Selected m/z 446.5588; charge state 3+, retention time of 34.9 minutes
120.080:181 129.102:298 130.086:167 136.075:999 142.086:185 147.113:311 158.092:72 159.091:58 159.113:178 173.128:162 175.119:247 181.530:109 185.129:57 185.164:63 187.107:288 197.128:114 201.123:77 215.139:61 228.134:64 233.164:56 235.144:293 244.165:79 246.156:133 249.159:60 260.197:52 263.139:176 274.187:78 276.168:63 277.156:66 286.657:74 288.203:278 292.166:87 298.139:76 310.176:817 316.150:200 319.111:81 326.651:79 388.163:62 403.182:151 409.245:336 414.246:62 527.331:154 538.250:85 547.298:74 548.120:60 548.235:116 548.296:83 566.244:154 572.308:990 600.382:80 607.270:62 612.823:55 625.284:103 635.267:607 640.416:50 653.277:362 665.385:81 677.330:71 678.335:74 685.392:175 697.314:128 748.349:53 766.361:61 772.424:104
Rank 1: K[+58.0055]ESYSIYVYK, 75%; or another sequence or form, 25%
Neutral mass: 1336.655 Da
Annotation:
m/z 129.102: y1-18
m/z 130.086: y1-17
m/z 136.075: imm Y
m/z 147.113: y1
m/z 159.113: a1
m/z 173.128: SI-28 internal
m/z 201.123: SI internal
m/z 235.144: YV-28 internal
m/z 249.159: IY-28 internal
m/z 263.139: YV internal
m/z 277.156: IY internal
m/z 286.657: y4^2+
m/z 292.166: y2-18
m/z 298.139: b2-18
m/z 310.176: y2
m/z 316.150: b2
m/z 403.182: b3
m/z 409.245: y3
m/z 538.250: a4
m/z 548.235: b4-18
m/z 566.244: b4
m/z 572.308: y4
m/z 625.284: a5
m/z 635.267: b5-18
m/z 653.277: b5
m/z 685.392: y5
m/z 748.349: b6-18
m/z 766.361: b6
m/z 772.424: y6

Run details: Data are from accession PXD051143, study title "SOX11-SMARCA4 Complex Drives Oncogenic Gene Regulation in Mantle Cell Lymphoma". Source organism: Homo sapiens. The enzyme used for digestion was trypsin. Tandem mass spectra were obtained on Orbitrap Fusion Lumos by means of HCD fragmentation.